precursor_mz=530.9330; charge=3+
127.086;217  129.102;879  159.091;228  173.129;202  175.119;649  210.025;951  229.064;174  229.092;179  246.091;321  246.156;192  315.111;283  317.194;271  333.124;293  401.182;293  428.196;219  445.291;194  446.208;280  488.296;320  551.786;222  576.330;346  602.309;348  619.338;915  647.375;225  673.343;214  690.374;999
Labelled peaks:
y6 690.374
y5 619.338
y1 175.119
y5-17 602.309
b2 246.091
y4 488.296
b3 333.124
b3-18 315.111
b4 446.208
y3 317.194
b4-18 428.196
y2 246.156
internal-NN 229.092
b2-17 229.064
Peptide: MNSLVNNQAMK(carb)AAR
Confidence in the match: 0.90
Formula: C63H111N23O21S2 | Calculated mass: 1589.7766 Da | Share of listed intensity explained: 58% | Measured neutral mass: 1589.777 Da

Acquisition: Organism: Arabidopsis thaliana. Cleaved with trypsin. The experiment used Q Exactive Plus as its mass spectrometer.